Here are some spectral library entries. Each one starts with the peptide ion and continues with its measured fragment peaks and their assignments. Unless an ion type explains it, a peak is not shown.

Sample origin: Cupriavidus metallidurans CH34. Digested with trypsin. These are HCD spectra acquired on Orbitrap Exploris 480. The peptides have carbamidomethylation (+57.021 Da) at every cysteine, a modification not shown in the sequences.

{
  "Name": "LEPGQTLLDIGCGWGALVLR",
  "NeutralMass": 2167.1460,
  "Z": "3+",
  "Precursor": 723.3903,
  "masses": [159.09, 175.12, 201.12, 215.14, 218.06, 229.12, 242.15, 243.13, 275.08, 283.14, 288.20, 342.20, 384.19, 387.27, 399.24, 497.27, 500.35, 571.39, 610.36, 628.41, 739.39, 814.50, 871.51, 967.50, 1031.54, 1088.57, 1201.66, 1316.67],
  "heights": [6152, 2778, 1276, 3176, 1274, 1266, 622, 2480, 595, 3115, 1815, 767, 1084, 1362, 931, 1558, 1769, 2451, 1426, 10000, 771, 2556, 5762, 680, 2581, 5410, 1077, 1255],
  "ann": ["imm. W", "y1", "int. LD-CO", "a2", "int. GC", "int. LD", "int. GAL", "b2", "int. GCG", "int. PGQ", "y2", "int. LLD", "int. PGQT", "y3", "y7-NH3 2+", "int. PGQTL", "y4", "y5", "int. PGQTLL", "y6", "b7", "y7", "y8", "b9", "y9", "y10", "y11", "y12"]
}
Match probability: 99%